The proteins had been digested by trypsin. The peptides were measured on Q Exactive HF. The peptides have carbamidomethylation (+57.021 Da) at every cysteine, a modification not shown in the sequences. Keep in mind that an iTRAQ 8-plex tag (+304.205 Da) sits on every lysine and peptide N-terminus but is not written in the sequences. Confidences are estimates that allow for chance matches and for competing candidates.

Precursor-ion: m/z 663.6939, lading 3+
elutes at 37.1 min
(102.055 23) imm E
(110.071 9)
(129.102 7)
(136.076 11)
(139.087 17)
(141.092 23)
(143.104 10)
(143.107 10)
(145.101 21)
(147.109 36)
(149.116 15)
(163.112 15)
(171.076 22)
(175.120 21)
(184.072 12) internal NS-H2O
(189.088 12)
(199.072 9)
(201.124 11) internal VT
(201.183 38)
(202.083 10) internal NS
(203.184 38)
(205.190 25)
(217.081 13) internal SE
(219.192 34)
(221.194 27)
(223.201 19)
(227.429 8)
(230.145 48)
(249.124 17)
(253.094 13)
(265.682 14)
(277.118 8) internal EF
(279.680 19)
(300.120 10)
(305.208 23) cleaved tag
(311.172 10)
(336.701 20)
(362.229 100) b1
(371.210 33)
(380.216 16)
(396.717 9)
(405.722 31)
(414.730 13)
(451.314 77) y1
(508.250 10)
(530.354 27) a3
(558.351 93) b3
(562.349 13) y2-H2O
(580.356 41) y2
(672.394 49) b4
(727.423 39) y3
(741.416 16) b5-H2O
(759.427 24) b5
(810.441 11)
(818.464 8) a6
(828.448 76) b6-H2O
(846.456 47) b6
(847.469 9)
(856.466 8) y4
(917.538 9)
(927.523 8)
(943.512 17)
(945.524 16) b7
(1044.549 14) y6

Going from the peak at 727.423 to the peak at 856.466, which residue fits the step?
The gap equals 129.043 and corresponds to glutamate (E), which has a residue mass of 129.043.

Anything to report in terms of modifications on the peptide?
Nope.

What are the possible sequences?
1. GPVNSSVTSEFEK, probability 0.99

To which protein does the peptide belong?
GPALPP motifs-containing protein 1 (GPALPP1, A0A452F272), residues 203 to 215; the same sequence is also encoded elsewhere (other genes: 4).

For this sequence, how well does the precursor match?
The expected m/z is 663.6965, making the error -3.9 ppm.

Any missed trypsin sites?
Zero.